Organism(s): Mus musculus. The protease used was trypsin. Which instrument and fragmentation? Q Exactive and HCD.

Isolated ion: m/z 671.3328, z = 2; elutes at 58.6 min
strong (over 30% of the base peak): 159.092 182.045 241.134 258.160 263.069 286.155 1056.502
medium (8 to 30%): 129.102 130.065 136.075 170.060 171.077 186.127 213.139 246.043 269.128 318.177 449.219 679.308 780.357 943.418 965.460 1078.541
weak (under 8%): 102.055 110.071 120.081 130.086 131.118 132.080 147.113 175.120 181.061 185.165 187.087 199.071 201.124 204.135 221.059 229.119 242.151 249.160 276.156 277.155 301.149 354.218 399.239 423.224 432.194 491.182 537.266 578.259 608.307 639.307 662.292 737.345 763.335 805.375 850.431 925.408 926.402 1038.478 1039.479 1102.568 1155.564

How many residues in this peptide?
Residue count: 11.

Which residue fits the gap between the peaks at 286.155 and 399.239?
Gap: 113.084 | Match: leucine or isoleucine (L/I) | Residue mass: 113.084

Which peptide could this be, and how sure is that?
- WVIYTTEMNGK (99%)

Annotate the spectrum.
{"258.160": "a2", "286.155": "b2", "1056.502": "y9", "159.092": "Imm-W", "943.418": "y8", "780.357": "y7", "449.219": "y4", "318.177": "y3", "136.075": "Imm-Y", "679.308": "y6", "129.102": "y1-18", "249.160": "IY-28 internal", "147.113": "y1", "399.239": "b3", "1155.564": "y10", "578.259": "y5", "204.135": "y2", "277.155": "IY internal", "130.086": "y1-17", "1039.479": "y9-17", "301.149": "y3-17", "102.055": "Imm-E", "763.335": "y7-17", "925.408": "y8-18", "432.194": "y4-17"}